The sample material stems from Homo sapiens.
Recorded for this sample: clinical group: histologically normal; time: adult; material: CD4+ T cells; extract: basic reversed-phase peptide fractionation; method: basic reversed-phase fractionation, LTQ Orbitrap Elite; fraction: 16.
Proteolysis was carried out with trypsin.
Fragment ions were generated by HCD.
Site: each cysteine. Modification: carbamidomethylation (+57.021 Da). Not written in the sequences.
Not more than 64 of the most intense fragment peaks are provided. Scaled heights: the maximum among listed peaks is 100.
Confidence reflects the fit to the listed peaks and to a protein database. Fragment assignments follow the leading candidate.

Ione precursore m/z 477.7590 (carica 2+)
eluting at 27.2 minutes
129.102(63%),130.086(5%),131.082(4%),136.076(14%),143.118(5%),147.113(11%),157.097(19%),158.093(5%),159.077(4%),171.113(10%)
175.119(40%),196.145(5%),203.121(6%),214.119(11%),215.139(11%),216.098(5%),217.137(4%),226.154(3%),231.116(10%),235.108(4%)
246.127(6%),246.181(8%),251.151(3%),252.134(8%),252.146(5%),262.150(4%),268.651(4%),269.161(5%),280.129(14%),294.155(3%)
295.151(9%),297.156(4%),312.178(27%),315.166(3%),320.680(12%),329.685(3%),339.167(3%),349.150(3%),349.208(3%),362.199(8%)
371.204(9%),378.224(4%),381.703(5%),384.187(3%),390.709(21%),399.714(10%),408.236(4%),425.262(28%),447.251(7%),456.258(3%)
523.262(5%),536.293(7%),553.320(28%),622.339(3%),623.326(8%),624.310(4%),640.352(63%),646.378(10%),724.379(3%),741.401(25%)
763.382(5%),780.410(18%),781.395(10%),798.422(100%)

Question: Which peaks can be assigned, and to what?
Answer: 175.119 (y1 +R) | 312.178 (y2 +H) | 425.262 (y3 +L) | 553.320 (y4 +Q) | 640.352 (y5 +S) | 320.680 (y5^2) | 741.401 (y6 +T) | 371.204 (y6^2) | 798.422 (y7 +G) | 399.714 (y7^2) | 157.097 (b1 +[+43.0058]-L) | 214.119 (b2 +G) | 315.166 (b3 +T) | 158.093 (y1-NH3) | 295.151 (y2-NH3) | 408.236 (y3-NH3) | 536.293 (y4-NH3) | 268.651 (y4-NH3^2) | 622.339 (y5-H2O) | 623.326 (y5-NH3) | 724.379 (y6-NH3) | 362.199 (y6-H2O^2) | 781.395 (y7-NH3) | 297.156 (b3-H2O) | 384.187 (b4-H2O) | 381.703 (b7-H2O^2) | 129.102 (a1) | 131.082 (int GT-CO) | 159.077 (int GT) | 216.098 (int SQ) | 251.151 (int LH)

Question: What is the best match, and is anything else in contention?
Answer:
- [+43.0058]-LGTSQLHR: 99%

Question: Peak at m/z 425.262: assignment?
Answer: It is y3 at m/z 425.262: the last 3 residues (LHR), charge 1+.

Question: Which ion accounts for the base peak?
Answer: That's y7 at m/z 798.422, in other words the last 7 residues (GTSQLHR), charge 1+.

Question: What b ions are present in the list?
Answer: b1, b2 and b3.